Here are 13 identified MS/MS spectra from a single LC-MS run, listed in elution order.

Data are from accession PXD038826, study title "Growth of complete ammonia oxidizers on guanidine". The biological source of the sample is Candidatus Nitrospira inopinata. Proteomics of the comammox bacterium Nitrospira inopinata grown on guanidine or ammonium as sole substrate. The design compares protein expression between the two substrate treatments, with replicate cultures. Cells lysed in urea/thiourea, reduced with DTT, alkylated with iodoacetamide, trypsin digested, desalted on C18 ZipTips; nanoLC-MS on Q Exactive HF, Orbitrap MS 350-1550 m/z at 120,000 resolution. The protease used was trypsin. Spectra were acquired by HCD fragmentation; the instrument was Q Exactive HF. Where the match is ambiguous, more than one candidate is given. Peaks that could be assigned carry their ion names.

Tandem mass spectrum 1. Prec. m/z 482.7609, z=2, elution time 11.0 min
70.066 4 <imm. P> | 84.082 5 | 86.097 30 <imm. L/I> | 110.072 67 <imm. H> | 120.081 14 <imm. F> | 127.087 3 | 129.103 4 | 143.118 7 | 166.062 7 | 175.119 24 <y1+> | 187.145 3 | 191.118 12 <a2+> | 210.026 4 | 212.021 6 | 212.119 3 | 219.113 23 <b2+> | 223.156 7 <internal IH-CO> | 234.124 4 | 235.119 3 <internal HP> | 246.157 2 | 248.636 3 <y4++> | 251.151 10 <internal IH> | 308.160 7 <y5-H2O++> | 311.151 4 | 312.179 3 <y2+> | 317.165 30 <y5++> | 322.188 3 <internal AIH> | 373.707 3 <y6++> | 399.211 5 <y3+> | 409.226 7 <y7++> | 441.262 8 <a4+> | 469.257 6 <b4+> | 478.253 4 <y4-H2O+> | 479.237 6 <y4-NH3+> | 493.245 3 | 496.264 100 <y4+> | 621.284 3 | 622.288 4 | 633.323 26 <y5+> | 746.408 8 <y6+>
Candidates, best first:
1. FAIHPSHR (0.99)

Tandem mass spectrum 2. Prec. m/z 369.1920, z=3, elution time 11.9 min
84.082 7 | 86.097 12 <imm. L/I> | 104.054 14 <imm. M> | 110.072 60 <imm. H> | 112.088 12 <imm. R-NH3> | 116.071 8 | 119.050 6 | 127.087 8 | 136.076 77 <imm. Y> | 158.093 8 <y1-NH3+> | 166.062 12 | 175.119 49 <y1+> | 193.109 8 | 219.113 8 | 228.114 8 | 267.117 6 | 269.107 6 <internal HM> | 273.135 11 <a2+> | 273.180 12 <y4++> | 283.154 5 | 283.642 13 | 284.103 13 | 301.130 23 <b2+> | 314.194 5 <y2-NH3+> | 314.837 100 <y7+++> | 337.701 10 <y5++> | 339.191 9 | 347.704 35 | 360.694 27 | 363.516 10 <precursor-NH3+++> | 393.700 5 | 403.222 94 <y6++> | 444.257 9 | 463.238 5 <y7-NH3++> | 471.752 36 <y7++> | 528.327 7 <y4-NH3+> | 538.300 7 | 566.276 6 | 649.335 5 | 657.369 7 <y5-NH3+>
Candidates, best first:
1. YHMETIRR (0.99)

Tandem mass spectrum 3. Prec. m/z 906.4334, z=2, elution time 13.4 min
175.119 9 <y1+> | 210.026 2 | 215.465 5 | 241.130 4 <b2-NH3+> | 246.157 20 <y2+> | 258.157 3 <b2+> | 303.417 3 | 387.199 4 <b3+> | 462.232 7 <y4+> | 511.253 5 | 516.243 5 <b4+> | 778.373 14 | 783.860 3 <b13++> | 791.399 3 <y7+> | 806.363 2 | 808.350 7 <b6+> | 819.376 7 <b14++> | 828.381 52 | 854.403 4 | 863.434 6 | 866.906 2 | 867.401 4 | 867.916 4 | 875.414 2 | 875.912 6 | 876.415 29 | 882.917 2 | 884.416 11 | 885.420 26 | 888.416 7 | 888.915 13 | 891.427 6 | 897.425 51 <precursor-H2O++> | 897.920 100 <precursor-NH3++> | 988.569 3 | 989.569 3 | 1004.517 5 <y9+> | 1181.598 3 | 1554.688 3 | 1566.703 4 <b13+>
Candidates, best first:
1. TREEYEGRLSESEAR (0.99)

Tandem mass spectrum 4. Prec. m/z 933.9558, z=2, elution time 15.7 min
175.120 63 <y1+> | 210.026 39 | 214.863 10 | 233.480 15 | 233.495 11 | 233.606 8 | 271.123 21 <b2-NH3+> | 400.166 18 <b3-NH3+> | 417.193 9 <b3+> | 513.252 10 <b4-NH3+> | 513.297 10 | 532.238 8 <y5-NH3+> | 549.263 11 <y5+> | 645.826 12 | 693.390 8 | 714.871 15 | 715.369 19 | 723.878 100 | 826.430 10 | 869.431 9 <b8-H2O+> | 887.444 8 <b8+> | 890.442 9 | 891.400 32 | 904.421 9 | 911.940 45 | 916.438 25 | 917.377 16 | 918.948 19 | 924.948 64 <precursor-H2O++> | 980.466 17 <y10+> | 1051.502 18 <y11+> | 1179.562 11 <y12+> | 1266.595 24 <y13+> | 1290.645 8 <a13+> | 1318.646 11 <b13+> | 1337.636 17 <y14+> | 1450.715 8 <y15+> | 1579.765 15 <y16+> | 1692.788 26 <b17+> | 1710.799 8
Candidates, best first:
1. MRELASQASSGTVGSTER (0.99)

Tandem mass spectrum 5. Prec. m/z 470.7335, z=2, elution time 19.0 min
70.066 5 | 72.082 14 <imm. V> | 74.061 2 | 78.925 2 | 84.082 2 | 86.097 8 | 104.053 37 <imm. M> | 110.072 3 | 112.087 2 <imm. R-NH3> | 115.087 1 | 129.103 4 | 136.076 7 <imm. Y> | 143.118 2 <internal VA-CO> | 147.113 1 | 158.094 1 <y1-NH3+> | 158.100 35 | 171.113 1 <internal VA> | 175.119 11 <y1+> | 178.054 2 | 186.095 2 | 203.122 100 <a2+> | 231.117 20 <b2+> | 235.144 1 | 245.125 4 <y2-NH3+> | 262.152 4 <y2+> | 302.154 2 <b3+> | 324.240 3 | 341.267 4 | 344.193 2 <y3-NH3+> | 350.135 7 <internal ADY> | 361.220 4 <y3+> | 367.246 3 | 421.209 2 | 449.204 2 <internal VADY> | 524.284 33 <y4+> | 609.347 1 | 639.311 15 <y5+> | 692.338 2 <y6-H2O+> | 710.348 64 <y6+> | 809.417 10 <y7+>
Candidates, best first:
1. MVADYVSR (0.99)

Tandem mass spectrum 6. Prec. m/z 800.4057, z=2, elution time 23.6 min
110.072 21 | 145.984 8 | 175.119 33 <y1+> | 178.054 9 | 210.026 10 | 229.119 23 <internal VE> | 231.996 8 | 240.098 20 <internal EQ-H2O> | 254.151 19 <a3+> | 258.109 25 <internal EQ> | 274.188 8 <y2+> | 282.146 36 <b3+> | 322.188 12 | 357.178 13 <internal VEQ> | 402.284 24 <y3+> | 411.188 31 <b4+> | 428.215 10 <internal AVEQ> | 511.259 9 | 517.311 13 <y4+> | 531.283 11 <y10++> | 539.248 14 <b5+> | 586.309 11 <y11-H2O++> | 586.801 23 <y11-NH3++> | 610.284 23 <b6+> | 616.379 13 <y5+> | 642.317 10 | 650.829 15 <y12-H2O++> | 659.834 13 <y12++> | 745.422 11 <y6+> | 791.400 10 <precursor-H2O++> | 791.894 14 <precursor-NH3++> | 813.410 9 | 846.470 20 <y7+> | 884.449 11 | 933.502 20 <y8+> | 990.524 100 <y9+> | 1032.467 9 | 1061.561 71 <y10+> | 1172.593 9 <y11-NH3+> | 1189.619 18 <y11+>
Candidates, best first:
1. (pyro)-QAVEQAGSTEVDKVR (0.99)

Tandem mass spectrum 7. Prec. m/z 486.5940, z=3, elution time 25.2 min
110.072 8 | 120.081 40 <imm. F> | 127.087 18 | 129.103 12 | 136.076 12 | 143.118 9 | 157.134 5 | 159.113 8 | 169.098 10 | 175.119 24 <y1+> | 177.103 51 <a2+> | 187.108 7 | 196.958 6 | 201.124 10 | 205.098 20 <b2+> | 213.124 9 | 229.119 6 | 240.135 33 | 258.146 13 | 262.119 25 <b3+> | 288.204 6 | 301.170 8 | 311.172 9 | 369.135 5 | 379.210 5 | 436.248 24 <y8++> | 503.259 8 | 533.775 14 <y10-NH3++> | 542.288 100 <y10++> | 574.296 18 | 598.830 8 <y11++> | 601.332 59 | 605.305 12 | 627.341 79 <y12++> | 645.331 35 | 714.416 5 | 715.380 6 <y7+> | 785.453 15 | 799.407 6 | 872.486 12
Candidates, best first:
1. GFGLPDRGGIQNAR (0.99)
Probably mixed in: VSALPSELR [z=2] - b2+ at 187.108 | b3+ at 258.146 | y2+ at 288.204 | y5+ at 601.332 | y6+ at 714.416 | y7+ at 785.453 | y8+ at 872.486

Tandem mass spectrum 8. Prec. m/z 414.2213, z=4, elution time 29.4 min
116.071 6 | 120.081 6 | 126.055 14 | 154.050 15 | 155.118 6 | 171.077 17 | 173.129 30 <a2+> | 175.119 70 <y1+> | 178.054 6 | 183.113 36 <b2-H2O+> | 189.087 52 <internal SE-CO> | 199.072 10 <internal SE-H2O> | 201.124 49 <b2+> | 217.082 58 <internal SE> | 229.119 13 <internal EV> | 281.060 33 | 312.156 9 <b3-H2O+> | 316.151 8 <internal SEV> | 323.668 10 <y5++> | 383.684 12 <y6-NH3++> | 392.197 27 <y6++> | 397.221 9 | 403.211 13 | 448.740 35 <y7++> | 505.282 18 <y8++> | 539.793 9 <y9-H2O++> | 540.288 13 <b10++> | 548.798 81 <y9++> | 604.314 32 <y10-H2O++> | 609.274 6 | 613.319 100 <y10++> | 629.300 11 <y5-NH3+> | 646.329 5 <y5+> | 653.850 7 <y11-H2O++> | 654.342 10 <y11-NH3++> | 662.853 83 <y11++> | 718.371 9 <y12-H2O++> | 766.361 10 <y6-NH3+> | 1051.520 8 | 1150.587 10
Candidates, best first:
1. LSEVESLLHAERDR (0.99)

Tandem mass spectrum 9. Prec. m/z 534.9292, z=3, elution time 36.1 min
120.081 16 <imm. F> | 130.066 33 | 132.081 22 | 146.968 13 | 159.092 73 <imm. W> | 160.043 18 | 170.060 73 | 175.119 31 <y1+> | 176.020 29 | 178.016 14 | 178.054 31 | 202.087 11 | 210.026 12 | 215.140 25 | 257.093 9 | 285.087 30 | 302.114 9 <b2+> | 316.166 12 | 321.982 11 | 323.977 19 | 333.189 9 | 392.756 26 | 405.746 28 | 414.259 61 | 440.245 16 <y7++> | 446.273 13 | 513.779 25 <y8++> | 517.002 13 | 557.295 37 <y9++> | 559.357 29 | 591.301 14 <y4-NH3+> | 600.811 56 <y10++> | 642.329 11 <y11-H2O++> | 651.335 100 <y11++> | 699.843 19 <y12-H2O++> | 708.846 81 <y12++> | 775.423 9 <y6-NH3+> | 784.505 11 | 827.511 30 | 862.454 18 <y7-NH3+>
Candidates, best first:
1. WDTSSFSAINYRR (0.99)

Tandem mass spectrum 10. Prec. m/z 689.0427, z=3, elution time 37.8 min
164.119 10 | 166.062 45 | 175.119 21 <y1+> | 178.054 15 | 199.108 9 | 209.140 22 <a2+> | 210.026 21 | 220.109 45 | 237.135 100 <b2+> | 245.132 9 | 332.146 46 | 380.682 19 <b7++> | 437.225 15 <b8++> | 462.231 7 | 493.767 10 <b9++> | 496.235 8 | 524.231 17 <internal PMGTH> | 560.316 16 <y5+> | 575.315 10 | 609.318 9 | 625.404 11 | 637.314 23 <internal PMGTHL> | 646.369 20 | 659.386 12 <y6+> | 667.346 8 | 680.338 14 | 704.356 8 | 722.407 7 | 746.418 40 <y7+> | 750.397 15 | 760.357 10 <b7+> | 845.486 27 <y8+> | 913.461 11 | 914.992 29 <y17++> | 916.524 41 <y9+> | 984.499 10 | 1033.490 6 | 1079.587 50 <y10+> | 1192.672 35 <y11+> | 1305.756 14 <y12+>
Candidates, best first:
1. VHPMGTHLLYAVSVSQGLR (0.99)

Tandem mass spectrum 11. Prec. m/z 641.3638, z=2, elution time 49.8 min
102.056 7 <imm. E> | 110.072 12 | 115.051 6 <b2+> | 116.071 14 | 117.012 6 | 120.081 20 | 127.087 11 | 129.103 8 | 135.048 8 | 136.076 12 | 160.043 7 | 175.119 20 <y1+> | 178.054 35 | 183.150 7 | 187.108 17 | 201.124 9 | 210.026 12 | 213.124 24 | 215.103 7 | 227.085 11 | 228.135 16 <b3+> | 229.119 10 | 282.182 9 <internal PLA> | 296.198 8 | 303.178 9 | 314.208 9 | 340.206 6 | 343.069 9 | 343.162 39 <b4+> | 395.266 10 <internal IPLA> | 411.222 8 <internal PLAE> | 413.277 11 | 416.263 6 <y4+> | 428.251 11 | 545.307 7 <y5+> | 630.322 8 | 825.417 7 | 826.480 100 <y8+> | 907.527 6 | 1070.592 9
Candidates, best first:
1. GGLDIPLAEGLAR (0.99)

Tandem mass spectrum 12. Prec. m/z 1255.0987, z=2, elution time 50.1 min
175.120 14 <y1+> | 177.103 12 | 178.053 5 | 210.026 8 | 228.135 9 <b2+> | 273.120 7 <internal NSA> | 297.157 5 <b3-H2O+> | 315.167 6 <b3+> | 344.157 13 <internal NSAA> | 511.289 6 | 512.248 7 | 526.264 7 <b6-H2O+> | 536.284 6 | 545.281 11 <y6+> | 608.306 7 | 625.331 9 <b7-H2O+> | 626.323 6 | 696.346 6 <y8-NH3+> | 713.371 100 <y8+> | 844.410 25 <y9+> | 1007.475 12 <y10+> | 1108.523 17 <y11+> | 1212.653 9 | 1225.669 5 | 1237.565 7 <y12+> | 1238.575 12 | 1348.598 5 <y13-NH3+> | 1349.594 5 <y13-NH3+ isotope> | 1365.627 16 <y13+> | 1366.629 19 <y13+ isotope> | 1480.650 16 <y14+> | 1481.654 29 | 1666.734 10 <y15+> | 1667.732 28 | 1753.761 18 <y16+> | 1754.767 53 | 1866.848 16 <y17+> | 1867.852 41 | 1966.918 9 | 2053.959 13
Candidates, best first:
1. INSAASVLSWDQETYMPAGGGQAR (0.99)

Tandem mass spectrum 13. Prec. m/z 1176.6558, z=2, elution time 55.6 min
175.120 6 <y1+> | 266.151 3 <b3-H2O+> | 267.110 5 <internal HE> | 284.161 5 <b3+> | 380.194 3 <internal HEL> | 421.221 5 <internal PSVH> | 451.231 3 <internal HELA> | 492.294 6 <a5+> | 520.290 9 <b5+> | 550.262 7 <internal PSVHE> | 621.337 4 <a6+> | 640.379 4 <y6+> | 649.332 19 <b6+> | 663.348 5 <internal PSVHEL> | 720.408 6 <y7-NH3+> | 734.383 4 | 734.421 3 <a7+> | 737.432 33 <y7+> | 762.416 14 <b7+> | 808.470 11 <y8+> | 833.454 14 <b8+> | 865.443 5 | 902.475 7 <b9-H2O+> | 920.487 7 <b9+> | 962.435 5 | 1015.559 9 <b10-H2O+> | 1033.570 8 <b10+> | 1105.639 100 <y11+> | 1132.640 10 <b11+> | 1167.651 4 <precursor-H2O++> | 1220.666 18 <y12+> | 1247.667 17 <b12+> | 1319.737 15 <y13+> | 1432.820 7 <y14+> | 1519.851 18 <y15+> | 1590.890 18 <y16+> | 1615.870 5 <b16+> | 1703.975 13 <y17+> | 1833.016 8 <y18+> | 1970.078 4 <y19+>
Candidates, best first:
1. VPSVHELASLVDPSIAPPGPTLR (0.99)